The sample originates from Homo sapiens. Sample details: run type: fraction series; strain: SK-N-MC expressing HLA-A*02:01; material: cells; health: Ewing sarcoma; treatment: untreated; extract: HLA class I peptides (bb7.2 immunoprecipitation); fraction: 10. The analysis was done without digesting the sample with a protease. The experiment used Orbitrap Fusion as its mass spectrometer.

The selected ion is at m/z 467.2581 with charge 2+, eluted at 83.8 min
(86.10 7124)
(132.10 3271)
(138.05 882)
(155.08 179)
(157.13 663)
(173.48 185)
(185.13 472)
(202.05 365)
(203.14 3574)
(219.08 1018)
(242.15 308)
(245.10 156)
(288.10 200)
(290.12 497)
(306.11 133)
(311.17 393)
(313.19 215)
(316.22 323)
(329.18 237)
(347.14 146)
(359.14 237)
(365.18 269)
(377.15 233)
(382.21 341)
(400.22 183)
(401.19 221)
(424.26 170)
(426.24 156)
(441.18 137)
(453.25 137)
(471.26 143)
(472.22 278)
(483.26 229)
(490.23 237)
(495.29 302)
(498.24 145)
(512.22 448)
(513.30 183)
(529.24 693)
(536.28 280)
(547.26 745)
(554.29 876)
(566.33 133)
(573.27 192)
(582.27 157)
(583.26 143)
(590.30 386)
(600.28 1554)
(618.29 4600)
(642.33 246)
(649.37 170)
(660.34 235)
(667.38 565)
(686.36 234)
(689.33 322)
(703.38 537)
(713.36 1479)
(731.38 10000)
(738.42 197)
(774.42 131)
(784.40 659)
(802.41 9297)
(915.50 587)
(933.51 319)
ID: AM[Oxidation]ASLGALAL, probability 99%
Modified residues: oxidation on M2
Formula: C40H72N10O13S
Mass error: +1.7 ppm
Backbone bonds with an ion: 8 of 9
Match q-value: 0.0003
Matched peaks:
132.10	y1+
203.14	y2+
316.22	y3+
219.08	b2+
290.12	b3+
377.15	b4+
490.23	b5+
547.26	b6+
618.29	b7+
731.38	b8+
802.41	b9+
185.13	y2-H2O+
155.08	b2-CH4SO+
359.14	b4-H2O+
426.24	b5-CH4SO+
472.22	b5-H2O+
483.26	b6-CH4SO+
529.24	b6-H2O+
554.29	b7-CH4SO+
600.28	b7-H2O+
667.38	b8-CH4SO+
713.36	b8-H2O+
738.42	b9-CH4SO+
784.40	b9-H2O+
590.30	a7+
703.38	a8+
774.42	a9+
933.51	precursor+
242.15	internal LGA
288.10	internal M[Oxidation]AS-H2O
306.11	internal M[Oxidation]AS
313.19	internal GALA
329.18	internal ASLG
86.10	imm L/I